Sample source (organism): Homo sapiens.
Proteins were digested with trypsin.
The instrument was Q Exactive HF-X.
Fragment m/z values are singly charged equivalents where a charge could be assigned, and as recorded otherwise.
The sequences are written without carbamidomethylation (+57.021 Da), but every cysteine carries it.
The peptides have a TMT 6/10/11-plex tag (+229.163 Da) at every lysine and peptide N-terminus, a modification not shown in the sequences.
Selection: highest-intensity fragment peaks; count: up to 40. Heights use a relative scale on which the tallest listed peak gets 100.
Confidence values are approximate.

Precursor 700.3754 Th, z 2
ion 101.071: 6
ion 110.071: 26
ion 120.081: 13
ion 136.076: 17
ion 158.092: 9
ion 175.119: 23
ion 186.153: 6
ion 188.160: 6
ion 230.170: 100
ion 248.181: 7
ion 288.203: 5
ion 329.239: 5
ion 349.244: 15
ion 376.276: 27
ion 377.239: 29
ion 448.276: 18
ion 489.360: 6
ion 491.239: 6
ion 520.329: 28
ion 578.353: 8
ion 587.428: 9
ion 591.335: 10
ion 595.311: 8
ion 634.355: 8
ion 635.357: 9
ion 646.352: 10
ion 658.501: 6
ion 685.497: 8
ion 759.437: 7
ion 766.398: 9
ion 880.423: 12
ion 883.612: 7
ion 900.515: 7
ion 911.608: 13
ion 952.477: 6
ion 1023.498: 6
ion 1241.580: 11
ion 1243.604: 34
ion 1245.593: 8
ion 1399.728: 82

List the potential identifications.
FAWMDGSK (99%)

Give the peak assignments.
{"230.170": "tag ion", "377.239": "b1", "520.329": "y3", "376.276": "y1", "448.276": "b2", "349.244": "a1", "120.081": "Imm-F", "880.423": "b5", "635.357": "y4", "766.398": "y5", "634.355": "b3", "952.477": "y6"}